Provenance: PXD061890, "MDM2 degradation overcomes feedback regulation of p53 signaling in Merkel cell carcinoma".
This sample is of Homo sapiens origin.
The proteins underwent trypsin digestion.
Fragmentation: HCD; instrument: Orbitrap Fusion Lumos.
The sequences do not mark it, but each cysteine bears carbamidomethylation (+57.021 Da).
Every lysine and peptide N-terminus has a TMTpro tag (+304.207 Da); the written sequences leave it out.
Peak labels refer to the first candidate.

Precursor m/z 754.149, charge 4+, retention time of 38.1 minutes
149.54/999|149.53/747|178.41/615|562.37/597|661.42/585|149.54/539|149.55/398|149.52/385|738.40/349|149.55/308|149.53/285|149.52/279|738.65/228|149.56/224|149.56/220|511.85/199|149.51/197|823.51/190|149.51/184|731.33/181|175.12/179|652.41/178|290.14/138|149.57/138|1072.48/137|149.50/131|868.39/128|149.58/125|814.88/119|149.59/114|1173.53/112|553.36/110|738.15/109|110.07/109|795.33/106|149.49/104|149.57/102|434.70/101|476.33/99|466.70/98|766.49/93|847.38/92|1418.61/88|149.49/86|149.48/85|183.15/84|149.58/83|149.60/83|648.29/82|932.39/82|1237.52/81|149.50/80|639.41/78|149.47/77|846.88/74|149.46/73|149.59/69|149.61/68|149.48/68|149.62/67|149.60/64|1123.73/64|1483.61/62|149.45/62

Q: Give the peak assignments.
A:
175.12 y1 +R
290.14 y2 +D
648.29 y5 +QTE
795.33 y6 +M(+15.99)
932.39 y7 +H
466.70 y7++
1237.52 y10 +TGF
846.88 y15++
476.33 b3++ +KLT
511.85 b4++ +A
1123.73 b5 +T
562.37 b5++
661.42 b7++ +PT
766.49 b9++ +PL
823.51 b11++ +GG
731.33 y6-CH4SO
868.39 y7-CH4SO
434.70 y7-CH4SO++
1072.48 y9-CH4SO
1173.53 y10-CH4SO
1418.61 y13-CH4SO
814.88 y15-CH4SO++
553.36 b5-H2O++
652.41 b7-H2O++
738.15 prec-CH4SO++++
110.07 immonium H
738.40 prec-CH4SO++++ isotope
738.65 prec-CH4SO++++ 2nd isotope
847.38 y15++ isotope

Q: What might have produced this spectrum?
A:
- KLTATPTPLGGMTGFHM(+15.99)QTEDR [99%]

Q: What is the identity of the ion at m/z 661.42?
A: mz=661.42; ion=b7++; description=the first 7 residues (KLTATPT), charge 2+

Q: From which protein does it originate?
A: Splicing factor 3B subunit 1 (SF3B1, O75533), residues 430 to 451.

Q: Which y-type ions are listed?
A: y1, y2, y5, y6, y7, y10 and y15.